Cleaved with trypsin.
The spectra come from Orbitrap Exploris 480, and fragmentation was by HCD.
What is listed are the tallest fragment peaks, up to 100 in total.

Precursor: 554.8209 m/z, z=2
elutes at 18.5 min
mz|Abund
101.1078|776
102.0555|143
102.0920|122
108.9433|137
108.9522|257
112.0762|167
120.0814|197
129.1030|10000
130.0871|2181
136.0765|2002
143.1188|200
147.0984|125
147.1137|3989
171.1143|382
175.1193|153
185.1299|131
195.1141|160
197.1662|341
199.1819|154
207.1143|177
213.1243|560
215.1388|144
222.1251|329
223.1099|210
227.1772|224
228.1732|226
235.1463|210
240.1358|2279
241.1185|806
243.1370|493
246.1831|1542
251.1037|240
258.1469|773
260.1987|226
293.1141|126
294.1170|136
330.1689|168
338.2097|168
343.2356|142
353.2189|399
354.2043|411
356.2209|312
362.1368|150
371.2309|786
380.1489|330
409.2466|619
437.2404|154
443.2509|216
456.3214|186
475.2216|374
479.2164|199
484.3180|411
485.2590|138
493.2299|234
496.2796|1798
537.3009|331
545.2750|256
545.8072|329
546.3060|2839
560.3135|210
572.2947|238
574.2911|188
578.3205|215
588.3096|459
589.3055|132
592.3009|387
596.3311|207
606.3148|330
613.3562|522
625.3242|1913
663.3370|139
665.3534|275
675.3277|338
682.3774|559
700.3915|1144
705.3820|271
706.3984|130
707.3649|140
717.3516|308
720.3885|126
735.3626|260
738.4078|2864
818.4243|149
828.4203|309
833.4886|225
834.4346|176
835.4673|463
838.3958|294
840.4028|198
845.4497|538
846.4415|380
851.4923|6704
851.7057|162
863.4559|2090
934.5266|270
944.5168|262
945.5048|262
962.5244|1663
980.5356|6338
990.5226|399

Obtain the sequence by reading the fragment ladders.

Neutral precursor mass: 1107.627 Da, from m/z 554.8209 at charge 2+.

y ions read from the C-terminal end; the starting point is water plus a proton (19.018):
y1 147.1137: +128.0959 = K
y2 246.1831: +99.0694 = V
y3 409.2466: +163.0635 = Y
y4 496.2796: +87.0330 = S
y5 625.3242: +129.0446 = E
y6 738.4078: +113.0836 = L/I
y7 851.4923: +113.0845 = L/I
y8 980.5356: +129.0433 = E
Taking the last y ion from MH+ leaves 128.10 = K

b series, read from the N-terminus, starting from a proton (1.007):
b2 258.1469: +257.1396 = possibly E + K, or R + T
b3 371.2309: +113.0840 = L/I
b4 484.3180: +113.0871 = L/I
b5 613.3562: +129.0382 = E
b6 700.3915: +87.0353 = S
b7 863.4559: +163.0644 = Y
b8 962.5244: +99.0685 = V
Last b ion to MH+ minus water: 128.10 = K

Matched to KELLESYVK, 1107.618 Da calc. Caveat: nothing in these steps tells L from I.

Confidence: almost certain
Fragment assignments: 129.10 y1-H2O, 851.49 y7, 980.54 y8, 147.11 y1, 738.41 y6, 546.31 precursor-NH3^2+, 240.14 b2-H2O, 130.09 y1-NH3, 863.46 b7, 136.08 immonium Y, 625.32 y5, 496.28 y4, 962.52 b8, 246.18 y2, 700.39 b6, 241.12 b2-NH3, 371.23 b3, 101.11 a1, 258.15 b2, 409.25 y3, 682.38 b6-H2O, 845.45 b7-H2O, 613.36 b5, 243.14 internal-EL, 484.32 b4, 354.20 b3-NH3, 353.22 b3-H2O, 380.15 internal-ESY, 356.22 internal-ELL, 934.53 a8, 945.50 b8-NH3, 944.52 b8-H2O, 251.10 internal-SY, 493.23 internal-LESY, 228.17 y2-H2O, 833.49 y7-H2O, 227.18 internal-LL, 443.25 internal-LLES, 223.11 internal-SY-CO, 596.33 b5-NH3, 479.22 internal-ESYV, 456.32 a4, 330.17 internal-LES, 338.21 internal-ELL-H2O, 199.18 internal-LL-CO, 362.14 internal-ESY-H2O, 215.14 internal-EL-CO, 102.06 immonium E, 343.24 a3